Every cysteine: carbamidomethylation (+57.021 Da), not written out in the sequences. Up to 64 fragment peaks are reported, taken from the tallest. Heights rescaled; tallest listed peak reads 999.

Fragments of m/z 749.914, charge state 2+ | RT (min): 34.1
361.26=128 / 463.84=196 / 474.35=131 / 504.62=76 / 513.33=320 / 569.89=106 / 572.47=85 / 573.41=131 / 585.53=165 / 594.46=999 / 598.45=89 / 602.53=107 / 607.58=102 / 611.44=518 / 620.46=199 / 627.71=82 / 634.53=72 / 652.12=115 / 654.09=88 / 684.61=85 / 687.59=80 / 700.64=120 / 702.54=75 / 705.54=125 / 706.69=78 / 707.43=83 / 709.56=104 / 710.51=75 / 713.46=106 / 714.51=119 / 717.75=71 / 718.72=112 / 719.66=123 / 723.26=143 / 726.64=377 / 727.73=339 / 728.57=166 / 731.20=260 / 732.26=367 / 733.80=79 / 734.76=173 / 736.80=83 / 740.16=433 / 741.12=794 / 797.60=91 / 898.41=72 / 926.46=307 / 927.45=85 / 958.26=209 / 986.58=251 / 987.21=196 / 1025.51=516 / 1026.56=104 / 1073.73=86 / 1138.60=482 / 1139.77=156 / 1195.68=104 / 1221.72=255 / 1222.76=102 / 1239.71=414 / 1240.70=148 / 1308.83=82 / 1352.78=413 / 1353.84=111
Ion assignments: 361.26 [y3 +TIK], 474.35 [y4 +L], 573.41 [y5 +V], 702.54 [y6 +E], 986.58 [y9 +GAR], 1073.73 [y10 +S], 594.46 [y11²⁺ +N], 652.12 [y12²⁺ +D], 687.59 [y13²⁺ +A], 513.33 [b5], 926.46 [b9], 1025.51 [b10 +V], 1138.60 [b11 +L], 1239.71 [b12 +T], 620.46 [b12²⁺], 1352.78 [b13 +I], 1221.72 [b12-H2O], 898.41 [a9], 741.12 [precursor-H2O²⁺], 927.45 [b9 iso1], 1026.56 [b10 iso1], 1139.77 [b11 iso1], 1222.76 [b12-H2O iso1], 1240.70 [b12 iso1], 1353.84 [b13 iso1]
Best hit: (+26.02)-VADNSGAREVLTIK 90%
PTMs: an acetaldehyde adduct on the N-terminus | Matched intensity: 52% | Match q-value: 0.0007 | Protein's organism: Bacillus subtilis

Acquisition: Sampled organism(s): Bacillus subtilis subsp. subtilis str. 168. Conditions of this sample: strain: 168 trp+; material: cells (intracellular proteins); extract: Lys-C digest; method: LTQ Orbitrap Elite, CID. Fragmentation method: CID. MS2 resolution: low (0.5 m/z tolerance).